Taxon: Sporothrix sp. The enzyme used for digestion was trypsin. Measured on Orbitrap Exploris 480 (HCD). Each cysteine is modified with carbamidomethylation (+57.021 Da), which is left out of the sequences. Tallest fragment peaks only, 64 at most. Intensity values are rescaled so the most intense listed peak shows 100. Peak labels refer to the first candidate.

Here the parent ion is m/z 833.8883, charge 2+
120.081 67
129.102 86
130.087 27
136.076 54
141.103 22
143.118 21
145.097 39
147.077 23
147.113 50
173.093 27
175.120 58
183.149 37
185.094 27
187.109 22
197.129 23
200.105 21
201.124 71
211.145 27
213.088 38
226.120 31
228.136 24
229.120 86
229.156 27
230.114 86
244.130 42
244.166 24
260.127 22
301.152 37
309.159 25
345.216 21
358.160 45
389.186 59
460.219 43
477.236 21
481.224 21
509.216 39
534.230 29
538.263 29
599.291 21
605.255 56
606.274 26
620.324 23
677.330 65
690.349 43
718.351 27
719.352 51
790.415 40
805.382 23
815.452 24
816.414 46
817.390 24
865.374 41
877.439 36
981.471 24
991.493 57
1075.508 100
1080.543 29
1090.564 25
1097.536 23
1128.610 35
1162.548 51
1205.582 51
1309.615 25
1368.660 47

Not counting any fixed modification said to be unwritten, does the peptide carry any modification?
No, none to report.

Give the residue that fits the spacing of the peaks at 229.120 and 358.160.
Subtraction gives 129.040, which matches the residue mass of glutamate (E) (129.043).

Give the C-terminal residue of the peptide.
Lysine, K.

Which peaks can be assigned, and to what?
147.11: y1 +K; 477.24: y4 +QSD; 865.37: y7 +CEV; 1075.51: y9 +PL; 538.26: y9(2+); 1162.55: y10 +S; 1309.62: y11 +F; 229.12: b2 +VE; 358.16: b3 +E; 129.10: y1-H2O; 130.09: y1-NH3; 244.13: y2-H2O; 481.22: y8-NH3(2+); 201.12: a2; 599.29: int(PLCEV); 120.08: imm F

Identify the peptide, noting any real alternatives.
- VEEFSPLCEVQSDK [secure]

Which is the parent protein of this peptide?
Dihydrolipoamide acetyltransferase component of pyruvate dehydrogenase complex (SEUCBS140593_003971, A0ABP0BKR0, Sporothrix eucalyptigena), residues 104 to 117 (not unique: other genes encoding it, 2).